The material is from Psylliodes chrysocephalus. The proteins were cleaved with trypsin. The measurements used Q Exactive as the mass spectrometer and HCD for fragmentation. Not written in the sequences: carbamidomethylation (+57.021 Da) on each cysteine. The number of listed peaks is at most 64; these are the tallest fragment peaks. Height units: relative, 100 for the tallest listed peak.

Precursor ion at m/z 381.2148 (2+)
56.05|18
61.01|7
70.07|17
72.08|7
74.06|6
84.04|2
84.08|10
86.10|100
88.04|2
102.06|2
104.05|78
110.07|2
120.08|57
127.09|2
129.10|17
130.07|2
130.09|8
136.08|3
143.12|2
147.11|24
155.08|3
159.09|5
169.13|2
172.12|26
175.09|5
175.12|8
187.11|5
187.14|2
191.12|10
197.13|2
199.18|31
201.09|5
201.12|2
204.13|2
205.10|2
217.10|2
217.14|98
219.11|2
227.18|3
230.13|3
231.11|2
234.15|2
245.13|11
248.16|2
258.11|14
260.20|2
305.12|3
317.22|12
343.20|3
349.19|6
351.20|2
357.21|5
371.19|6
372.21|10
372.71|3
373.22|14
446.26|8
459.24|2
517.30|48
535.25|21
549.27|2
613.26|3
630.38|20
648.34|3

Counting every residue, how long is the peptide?
Residue count: 7.

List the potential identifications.
MLAEGLK
Chance of being right: 99%

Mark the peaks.
147.11 [y1], 260.20 [y2], 317.22 [y3], 446.26 [y4], 517.30 [y5], 630.38 [y6], 245.13 [b2], 129.10 [y1-H2O], 130.09 [y1-NH3], 217.14 [a2], 372.21 [precursor-H2O++], 201.09 [AE internal], 258.11 [AEG internal], 371.19 [LAEG internal], 84.04 [imm. E-H2O], 84.08 [imm. K-NH3], 86.10 [imm. L/I], 102.06 [imm. E], 104.05 [imm. M]

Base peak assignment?
m/z 86.10 is labelled imm. L/I, which refers to the immonium ion of leucine or isoleucine.

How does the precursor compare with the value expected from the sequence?
Error in ppm: -0.3 (calculated m/z 381.2149).

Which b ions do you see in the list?
b2.